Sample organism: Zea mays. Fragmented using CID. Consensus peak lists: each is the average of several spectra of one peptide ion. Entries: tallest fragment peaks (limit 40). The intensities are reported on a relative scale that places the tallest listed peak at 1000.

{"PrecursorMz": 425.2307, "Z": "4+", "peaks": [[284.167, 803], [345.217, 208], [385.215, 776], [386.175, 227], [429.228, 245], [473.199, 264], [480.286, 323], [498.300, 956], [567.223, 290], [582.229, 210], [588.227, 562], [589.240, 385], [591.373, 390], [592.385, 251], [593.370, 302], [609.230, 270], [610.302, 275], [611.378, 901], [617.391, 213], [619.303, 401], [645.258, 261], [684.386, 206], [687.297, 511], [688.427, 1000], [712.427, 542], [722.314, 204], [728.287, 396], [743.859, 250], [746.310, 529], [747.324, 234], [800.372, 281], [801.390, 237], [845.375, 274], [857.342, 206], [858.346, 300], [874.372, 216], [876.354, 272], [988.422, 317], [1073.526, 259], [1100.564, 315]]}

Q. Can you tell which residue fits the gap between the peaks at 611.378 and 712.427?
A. The residue mass of threonine (T) is 101.048, which matches the gap of 101.049.

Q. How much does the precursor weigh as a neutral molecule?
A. Take the m/z, subtract 1.00728, multiply what remains by 4, and you get 1696.894 Da.

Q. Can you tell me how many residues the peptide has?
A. Residue count: 14.

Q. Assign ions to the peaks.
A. 284.167: y2, 385.215: y3, 498.300: y4, 611.378: y5, 712.427: y6, 1100.564: y9, 619.303: y10 2+, 800.372: b7, 480.286: y4-H2O, 593.370: y5-H2O, 610.302: y10-H2O 2+, 386.175: internal TFH

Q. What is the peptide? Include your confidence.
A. IVTFHSDWTLLTHK (0.99)

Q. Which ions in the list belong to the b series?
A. b7.

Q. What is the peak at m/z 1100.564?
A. The signal at m/z 1100.564 is annotated y9: the last 9 residues (SDWTLLTHK), charge 1+.

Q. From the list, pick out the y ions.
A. y2, y3, y4, y5, y6, y9 and y10.